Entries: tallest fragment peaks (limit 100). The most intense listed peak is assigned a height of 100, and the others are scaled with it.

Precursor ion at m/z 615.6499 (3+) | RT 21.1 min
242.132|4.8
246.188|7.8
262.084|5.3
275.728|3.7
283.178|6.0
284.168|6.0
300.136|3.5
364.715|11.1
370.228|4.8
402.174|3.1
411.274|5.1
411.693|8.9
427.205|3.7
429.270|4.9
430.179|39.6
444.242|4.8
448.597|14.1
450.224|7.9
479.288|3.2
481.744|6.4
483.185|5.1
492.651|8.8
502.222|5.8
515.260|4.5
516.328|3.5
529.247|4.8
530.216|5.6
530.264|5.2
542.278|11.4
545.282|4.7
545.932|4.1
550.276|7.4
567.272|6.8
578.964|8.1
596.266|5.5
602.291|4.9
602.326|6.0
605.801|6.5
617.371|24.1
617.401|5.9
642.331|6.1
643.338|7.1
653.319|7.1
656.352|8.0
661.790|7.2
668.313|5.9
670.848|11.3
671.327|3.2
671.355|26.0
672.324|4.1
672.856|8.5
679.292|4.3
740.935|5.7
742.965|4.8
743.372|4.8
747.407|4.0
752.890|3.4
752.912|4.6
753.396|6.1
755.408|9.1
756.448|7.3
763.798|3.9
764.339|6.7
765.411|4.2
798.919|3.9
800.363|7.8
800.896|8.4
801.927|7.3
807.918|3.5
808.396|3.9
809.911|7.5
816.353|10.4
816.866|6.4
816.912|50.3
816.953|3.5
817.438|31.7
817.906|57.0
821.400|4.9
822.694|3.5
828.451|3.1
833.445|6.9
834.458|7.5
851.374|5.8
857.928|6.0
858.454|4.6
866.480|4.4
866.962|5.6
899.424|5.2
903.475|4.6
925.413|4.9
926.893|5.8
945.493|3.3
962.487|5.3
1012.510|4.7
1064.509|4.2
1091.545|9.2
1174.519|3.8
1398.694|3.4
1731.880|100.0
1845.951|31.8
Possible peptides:
  IVEYHIQESETSPGKK (confidence 0.99)
Modified residues: none; Error: -2.0 ppm; Share of listed intensity explained: 37%; Organism: Arabidopsis thaliana; Order taken from the database: E3-Y4, S12-K16
Peak assignments: 1731.880 y15, 816.912 y14(2+), 430.179 internal-EYH, 617.371 y6, 542.278 internal-YHIQ, 670.848 y12(2+), 755.408 b6, 550.276 b9(2+), 833.445 y8, 605.801 b10-H2O(2+), 481.744 y9(2+), 642.331 b5, 283.178 internal-PGK, 602.326 y11(2+), 857.928 y15-NH3(2+), 962.487 y9, 411.274 y4-H2O, 529.247 internal-VEYH, 743.372 y13-H2O(2+), 1012.510 b8, 808.396 y14-NH3(2+), 516.328 y5

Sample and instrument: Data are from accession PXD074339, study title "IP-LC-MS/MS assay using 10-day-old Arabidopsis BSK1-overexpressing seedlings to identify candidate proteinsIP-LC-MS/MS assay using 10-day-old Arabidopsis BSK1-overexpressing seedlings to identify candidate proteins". The sample under study is from Arabidopsis thaliana. Experimental condition: material: seedlings; time: 10 days; extract: anti-GFP immunoprecipitation. Proteins were cut into peptides with trypsin. Fragmentation: CID; instrument: timsTOF Pro.